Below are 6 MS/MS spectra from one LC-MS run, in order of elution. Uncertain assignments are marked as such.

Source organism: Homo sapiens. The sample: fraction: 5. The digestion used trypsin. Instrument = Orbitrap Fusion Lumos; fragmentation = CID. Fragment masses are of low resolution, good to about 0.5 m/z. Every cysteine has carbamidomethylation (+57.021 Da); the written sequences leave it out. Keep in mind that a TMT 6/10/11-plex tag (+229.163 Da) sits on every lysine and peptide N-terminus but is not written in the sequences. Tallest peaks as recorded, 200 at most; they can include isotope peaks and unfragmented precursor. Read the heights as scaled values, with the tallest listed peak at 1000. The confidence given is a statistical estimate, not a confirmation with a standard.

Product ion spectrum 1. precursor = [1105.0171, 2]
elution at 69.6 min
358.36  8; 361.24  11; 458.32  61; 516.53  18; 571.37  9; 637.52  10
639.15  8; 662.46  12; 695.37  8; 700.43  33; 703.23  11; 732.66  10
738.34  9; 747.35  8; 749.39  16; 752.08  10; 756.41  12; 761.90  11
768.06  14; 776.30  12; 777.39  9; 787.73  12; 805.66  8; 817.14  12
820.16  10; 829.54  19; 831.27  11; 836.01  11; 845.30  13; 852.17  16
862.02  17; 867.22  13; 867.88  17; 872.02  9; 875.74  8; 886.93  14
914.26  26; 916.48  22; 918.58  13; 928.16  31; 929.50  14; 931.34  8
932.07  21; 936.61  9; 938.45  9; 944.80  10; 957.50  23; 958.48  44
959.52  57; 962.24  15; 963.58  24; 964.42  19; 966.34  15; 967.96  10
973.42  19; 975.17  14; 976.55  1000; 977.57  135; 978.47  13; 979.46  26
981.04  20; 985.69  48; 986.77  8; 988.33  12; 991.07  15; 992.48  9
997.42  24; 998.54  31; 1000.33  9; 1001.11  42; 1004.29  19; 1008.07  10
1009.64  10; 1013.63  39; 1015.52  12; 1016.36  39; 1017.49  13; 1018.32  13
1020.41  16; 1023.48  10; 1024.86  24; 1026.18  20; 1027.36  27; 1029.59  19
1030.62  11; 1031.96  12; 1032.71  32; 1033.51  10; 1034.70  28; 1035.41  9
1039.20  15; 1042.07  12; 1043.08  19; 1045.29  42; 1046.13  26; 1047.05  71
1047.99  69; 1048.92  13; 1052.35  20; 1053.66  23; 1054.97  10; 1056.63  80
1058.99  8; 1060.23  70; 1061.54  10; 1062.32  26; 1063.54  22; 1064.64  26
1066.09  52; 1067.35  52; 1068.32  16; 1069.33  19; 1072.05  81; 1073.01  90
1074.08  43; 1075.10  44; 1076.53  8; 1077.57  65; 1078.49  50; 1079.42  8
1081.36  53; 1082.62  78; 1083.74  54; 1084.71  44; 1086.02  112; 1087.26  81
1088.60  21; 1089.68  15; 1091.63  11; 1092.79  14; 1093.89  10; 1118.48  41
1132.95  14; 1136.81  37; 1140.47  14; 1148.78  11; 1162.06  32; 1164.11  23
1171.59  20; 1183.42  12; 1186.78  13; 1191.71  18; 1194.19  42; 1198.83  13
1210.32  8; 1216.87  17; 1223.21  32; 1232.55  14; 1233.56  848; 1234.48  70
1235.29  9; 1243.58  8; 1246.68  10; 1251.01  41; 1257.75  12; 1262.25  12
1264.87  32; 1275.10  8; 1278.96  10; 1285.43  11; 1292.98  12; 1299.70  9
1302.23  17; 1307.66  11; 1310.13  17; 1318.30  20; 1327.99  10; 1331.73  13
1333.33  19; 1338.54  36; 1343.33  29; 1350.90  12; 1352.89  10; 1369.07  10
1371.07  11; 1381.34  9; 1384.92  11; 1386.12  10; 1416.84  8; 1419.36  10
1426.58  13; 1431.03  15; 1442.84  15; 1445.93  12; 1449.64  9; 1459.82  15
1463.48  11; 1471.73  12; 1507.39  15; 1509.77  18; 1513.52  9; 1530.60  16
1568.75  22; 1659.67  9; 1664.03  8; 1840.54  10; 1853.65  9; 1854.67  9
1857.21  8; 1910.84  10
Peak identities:
ion	m/z
b2	458.32
b4	700.43
y9-NH3	959.52
y9	976.55
y9 13C	977.57
b7	1118.48
b8	1233.56
Sequence: IDLEEECDPPSYTAGQR, probability 90%
Monoisotopic mass: 2208.0208 Da; Precursor error: -0.5 ppm; Cleavages seen: 4 of 16; Stretches of unproven order: I1-D2, L3-E4, E5-C7, P9-R17

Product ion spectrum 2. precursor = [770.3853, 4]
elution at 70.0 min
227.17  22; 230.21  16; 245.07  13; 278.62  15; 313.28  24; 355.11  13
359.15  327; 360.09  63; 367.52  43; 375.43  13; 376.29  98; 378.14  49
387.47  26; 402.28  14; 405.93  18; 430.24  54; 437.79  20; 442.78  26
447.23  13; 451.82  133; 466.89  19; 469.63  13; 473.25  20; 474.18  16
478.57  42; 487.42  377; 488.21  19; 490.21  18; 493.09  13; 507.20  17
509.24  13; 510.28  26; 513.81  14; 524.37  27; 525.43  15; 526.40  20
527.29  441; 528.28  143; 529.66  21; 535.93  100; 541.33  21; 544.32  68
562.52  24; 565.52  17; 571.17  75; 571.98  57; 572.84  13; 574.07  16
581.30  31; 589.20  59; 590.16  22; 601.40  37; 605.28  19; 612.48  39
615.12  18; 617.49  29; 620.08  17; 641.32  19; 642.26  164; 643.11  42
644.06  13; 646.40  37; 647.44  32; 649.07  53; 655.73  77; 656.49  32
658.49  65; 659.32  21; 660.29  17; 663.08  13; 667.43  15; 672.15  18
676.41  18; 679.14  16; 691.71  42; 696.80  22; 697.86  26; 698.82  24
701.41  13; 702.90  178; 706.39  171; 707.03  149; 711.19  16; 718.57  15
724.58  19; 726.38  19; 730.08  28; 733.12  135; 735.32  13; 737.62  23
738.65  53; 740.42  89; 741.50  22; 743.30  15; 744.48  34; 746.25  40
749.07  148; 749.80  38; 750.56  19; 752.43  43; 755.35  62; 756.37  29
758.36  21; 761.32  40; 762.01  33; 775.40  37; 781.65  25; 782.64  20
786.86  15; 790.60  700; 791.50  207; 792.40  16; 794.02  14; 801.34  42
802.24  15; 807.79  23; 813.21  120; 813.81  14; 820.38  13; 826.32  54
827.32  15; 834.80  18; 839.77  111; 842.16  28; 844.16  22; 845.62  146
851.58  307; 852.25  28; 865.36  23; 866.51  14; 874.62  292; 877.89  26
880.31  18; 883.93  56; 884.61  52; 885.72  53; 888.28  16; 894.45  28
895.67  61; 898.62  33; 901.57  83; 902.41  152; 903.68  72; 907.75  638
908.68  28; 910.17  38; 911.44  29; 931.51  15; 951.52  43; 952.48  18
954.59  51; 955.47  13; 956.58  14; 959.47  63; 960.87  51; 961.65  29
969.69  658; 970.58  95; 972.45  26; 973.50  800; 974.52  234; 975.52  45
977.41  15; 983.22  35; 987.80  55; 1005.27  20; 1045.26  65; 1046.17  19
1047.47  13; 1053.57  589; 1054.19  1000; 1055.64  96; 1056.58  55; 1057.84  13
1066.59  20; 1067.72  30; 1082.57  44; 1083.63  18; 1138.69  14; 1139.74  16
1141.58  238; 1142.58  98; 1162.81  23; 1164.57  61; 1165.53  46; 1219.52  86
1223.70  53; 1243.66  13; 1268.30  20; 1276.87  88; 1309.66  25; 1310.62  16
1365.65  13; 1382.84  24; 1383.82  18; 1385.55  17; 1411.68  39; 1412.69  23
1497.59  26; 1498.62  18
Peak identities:
ion	m/z
y3	359.15
y3 13C	360.09
b7++	451.82
b8++	487.42
y5	527.29
y5 13C	528.28
b9++	535.93
b3	544.32
b4	601.40
y6	642.26
y6 13C	643.11
b14-H2O++	740.42
b7	902.41
y16++	969.69
b8	973.50
b8 13C	974.52
y18++	1053.57
b10	1141.58
b10 13C	1142.58
b20++	1219.52
b21++	1276.87
b12	1309.66
b12 13C	1310.62
Sequence: SLNGGDEAPAPASTPQEDKLDPAPEN, probability 99%
Monoisotopic mass: 3077.5195 Da; Precursor error: -2.4 ppm; Cleavages seen: 10 of 25; Stretches of unproven order: S1-N3, G5-E7, P11-A12, S13-L20, P22-A23, P24-N26

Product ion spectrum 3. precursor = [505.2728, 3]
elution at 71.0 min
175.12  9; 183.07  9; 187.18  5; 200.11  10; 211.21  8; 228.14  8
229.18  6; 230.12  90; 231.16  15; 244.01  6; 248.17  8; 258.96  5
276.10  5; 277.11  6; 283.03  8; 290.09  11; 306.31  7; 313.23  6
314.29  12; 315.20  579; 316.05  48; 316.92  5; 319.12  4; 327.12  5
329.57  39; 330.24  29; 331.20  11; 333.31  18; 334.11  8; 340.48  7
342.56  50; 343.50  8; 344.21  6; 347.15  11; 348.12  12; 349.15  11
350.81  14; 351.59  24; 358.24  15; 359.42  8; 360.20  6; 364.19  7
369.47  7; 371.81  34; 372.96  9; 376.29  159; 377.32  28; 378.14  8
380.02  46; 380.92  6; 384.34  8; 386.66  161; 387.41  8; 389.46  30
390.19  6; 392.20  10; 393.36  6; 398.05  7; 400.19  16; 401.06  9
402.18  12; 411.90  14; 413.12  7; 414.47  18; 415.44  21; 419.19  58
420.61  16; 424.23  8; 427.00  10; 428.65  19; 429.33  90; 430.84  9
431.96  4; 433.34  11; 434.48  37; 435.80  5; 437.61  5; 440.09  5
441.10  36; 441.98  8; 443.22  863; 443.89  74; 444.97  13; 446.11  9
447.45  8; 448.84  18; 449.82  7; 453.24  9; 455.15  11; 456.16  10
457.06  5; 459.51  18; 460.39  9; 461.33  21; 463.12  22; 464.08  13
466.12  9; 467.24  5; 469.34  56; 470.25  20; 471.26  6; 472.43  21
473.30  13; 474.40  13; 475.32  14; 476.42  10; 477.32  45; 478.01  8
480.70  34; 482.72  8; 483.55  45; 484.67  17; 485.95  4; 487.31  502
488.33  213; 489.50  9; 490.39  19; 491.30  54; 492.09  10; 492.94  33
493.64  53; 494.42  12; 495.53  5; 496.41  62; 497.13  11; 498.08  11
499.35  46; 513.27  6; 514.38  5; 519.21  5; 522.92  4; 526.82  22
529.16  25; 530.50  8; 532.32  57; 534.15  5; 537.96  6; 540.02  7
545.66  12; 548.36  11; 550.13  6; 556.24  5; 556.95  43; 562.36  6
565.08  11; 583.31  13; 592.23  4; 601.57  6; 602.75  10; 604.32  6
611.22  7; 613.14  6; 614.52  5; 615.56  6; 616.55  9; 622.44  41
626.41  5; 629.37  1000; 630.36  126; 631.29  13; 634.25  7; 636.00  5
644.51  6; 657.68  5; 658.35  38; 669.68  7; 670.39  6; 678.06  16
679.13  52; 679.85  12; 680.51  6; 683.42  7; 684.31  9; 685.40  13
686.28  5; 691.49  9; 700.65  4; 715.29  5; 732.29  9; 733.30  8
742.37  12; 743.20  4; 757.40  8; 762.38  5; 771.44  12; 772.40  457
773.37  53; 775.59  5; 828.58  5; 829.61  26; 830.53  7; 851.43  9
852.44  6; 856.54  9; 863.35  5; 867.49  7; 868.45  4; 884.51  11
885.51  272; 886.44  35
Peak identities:
ion	m/z
y5++	315.20
y6++	371.81
b5++	386.66
y3	419.19
b6++	443.22
b2	472.43
y4	532.32
y5	629.37
y5 13C	630.36
b4	658.35
b5	772.40
b5 13C	773.37
b6	885.51
b6 13C	886.44
Sequence: ELGENLPIEDR, probability 99%
Monoisotopic mass: 1512.7987 Da; Precursor error: -1.4 ppm; Cleavages seen: 6 of 10; Stretches of unproven order: E1-L2, G3-E4, E9-R11

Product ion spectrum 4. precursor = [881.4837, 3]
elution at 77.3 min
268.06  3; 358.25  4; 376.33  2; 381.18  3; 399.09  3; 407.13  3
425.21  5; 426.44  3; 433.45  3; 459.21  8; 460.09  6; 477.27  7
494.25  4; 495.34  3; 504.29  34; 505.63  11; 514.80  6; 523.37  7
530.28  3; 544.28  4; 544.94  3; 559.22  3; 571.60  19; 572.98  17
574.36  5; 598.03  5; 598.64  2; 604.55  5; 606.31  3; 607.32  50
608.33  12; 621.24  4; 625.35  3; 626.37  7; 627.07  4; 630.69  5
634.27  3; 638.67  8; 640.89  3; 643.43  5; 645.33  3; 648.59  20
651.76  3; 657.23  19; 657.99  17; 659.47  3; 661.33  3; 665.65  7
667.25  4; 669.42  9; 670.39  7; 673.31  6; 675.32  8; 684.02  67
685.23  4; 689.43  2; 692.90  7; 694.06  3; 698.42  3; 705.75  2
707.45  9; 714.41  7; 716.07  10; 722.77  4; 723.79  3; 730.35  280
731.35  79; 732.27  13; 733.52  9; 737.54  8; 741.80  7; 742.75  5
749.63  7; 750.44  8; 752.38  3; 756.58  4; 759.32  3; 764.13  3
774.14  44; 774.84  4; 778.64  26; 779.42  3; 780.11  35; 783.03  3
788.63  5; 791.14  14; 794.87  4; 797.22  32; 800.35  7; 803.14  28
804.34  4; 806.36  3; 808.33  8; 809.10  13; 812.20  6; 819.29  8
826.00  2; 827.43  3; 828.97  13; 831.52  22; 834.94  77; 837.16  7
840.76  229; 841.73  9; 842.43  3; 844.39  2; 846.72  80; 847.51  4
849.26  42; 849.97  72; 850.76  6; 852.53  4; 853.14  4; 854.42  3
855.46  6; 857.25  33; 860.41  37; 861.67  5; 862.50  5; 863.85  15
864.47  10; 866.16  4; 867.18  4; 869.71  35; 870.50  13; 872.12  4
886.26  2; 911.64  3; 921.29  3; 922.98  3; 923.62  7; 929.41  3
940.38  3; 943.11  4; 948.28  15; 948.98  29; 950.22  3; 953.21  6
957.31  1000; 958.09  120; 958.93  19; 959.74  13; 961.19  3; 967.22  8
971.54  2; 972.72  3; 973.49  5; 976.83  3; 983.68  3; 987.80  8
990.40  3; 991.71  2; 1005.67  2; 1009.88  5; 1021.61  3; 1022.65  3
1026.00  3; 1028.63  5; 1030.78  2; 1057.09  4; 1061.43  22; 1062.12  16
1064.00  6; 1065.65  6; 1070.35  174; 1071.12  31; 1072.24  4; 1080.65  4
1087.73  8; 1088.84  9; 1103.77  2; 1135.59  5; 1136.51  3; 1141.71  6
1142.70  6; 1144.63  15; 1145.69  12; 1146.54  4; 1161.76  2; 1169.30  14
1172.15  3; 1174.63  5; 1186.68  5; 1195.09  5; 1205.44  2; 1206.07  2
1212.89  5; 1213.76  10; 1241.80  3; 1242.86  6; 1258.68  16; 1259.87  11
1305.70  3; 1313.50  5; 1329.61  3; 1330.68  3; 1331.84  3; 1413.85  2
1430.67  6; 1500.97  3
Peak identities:
ion	m/z
y5	504.29
b11++	607.32
b12-H2O++	648.59
b13-H2O++	684.02
y7	730.35
y7 13C	731.35
b15++	778.64
b16++	957.31
b18++	1070.35
Sequence: ASAPLSQSGLATANGKPEPTSIS, probability 60%

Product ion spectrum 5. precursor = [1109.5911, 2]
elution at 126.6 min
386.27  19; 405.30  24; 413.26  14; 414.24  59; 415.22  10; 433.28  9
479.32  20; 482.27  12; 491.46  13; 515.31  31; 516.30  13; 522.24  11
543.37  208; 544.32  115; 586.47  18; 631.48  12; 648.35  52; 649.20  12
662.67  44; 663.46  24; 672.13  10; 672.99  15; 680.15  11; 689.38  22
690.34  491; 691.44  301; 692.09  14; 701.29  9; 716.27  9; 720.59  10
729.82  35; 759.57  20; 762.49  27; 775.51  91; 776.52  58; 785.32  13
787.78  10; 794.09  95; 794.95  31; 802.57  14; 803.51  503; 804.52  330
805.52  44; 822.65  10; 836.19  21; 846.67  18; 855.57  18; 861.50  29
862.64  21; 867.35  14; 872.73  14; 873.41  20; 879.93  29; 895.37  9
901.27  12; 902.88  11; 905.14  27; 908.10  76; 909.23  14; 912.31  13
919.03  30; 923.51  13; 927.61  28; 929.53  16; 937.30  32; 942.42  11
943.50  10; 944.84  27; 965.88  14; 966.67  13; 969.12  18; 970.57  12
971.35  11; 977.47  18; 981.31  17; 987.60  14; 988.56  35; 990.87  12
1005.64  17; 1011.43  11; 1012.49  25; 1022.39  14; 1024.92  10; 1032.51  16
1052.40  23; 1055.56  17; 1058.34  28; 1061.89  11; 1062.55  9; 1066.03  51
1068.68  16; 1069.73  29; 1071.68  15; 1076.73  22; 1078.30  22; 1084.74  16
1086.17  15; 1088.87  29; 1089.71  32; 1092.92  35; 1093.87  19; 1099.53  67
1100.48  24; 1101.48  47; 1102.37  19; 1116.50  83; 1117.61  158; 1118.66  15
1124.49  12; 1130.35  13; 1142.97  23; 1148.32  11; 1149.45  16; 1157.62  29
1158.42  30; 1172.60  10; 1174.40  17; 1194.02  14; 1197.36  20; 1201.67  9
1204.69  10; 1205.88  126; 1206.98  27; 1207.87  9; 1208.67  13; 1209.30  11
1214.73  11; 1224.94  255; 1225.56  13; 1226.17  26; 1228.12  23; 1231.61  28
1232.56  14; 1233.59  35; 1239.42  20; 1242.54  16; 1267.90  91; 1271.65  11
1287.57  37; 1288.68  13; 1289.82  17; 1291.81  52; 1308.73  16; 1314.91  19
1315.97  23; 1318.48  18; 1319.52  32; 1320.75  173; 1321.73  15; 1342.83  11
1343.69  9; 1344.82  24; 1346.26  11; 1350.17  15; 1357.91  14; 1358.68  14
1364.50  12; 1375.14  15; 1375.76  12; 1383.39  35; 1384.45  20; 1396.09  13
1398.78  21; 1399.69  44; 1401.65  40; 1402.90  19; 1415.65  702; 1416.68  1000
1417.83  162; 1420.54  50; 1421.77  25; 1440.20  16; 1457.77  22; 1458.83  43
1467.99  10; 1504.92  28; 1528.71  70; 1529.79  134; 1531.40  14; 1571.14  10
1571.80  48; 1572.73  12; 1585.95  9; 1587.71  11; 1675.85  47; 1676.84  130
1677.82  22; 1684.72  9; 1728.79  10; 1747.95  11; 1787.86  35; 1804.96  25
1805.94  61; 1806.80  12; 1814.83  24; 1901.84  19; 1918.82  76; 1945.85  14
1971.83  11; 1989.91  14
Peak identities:
ion	m/z
y3	405.30
b2	414.24
b2 13C	415.22
a3	515.31
b3	543.37
y5	648.35
y5 13C	649.20
b4	690.34
a5	775.51
b5	803.51
b5 13C	804.52
y8	988.56
y9-NH3	1099.53
y9-NH3 13C	1100.48
y9	1116.50
y10	1231.61
y10 13C	1232.56
y12	1415.65
b11	1457.77
y13	1528.71
y14	1675.85
y15-NH3	1787.86
y15	1804.96
Sequence: ALEFIPSDQQVINEMVR, probability 99%
Monoisotopic mass: 2217.1666 Da; Precursor error: +0.5 ppm; Cleavages seen: 10 of 16; Stretches of unproven order: A1-L2, P6-S7, Q10-V11, N13-E14, M15-R17

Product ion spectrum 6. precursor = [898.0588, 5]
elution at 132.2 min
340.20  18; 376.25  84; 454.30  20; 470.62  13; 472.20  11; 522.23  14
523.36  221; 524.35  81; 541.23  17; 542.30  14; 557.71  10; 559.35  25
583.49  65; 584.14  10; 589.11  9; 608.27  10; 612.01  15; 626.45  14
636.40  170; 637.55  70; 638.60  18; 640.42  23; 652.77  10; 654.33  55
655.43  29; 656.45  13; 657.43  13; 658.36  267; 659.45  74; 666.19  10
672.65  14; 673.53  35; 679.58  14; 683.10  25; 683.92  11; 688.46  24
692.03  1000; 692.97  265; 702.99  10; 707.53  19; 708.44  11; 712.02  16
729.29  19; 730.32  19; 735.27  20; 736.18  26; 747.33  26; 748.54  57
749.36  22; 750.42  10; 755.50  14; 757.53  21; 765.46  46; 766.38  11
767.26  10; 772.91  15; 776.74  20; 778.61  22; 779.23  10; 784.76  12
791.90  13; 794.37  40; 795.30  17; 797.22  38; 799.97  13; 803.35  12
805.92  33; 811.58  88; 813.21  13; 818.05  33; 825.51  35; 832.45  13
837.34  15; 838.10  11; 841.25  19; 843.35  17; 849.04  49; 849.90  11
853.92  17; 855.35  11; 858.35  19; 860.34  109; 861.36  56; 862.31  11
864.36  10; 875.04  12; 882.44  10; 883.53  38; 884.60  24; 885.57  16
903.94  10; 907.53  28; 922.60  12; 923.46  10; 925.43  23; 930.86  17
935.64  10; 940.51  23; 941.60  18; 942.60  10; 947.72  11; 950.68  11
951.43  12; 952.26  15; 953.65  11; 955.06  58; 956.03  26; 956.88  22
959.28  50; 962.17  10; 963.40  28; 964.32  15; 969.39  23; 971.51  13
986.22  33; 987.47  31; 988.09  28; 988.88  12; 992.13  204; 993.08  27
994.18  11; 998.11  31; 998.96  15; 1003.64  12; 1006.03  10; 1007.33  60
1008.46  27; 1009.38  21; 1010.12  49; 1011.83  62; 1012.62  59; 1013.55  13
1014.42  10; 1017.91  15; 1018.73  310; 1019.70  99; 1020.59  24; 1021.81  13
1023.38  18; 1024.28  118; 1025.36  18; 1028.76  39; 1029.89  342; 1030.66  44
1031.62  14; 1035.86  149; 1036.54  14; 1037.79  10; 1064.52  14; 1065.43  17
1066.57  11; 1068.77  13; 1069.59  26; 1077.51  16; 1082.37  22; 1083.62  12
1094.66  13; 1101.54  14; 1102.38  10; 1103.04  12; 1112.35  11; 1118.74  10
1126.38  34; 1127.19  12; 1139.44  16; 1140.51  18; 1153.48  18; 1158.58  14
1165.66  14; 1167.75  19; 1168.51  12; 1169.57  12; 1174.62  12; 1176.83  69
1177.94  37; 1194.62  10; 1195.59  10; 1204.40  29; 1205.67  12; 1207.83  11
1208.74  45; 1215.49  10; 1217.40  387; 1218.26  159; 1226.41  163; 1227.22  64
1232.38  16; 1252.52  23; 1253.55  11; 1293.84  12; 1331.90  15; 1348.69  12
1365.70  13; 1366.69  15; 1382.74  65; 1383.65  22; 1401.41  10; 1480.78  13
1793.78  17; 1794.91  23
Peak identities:
ion	m/z
y1	376.25
b2-H2O	454.30
y2	523.36
y2 13C	524.35
b3	559.35
y3	636.40
y3 13C	637.55
b4-H2O	640.42
b4	658.36
b4 13C	659.45
y10++	692.03
y13++	849.04
b6	883.53
b6 13C	884.60
b7	940.51
y16++	1018.73
b23-H2O++	1217.40
b23++	1226.41
y10	1382.74
y10 13C	1383.65
Sequence: ELSVPQGPGAGAESTGEIINNTVPLENSIPGNCCSALFK, probability 90%
Monoisotopic mass: 4485.2562 Da; Precursor error: +0.3 ppm; Cleavages seen: 10 of 38; Stretches of unproven order: E1-S3, P5-Q6, P8-V23, P24-E26, N27-I29, P30-A36